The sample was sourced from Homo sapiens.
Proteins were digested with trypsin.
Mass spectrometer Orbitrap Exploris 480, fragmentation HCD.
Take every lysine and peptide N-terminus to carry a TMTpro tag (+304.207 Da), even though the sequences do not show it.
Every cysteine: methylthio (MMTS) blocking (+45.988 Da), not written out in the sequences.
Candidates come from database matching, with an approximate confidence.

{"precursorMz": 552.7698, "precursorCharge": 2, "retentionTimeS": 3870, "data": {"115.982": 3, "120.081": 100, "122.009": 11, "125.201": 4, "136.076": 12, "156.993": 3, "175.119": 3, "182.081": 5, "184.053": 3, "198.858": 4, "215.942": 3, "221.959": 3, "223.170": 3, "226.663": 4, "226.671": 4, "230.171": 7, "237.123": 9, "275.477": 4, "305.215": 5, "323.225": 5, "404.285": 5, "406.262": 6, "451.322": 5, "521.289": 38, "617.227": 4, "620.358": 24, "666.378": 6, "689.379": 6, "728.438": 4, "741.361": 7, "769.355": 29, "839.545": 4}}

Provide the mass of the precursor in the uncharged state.
From (m/z − 1.00728) × 2 we get 1103.525 Da.

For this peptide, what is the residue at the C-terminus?
Alanine, i.e. A.

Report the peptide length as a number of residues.
Residues: 7.

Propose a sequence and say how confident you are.
TDVCVFA
Chance of being right: 95%
Runners-up: none

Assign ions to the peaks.
imm(F) = 120.081, y2 = 237.123, whole tag = 305.215, b1 = 406.262, b2 = 521.289, b3 = 620.358, a4 = 741.361, b4 = 769.355

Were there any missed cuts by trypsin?
It has none.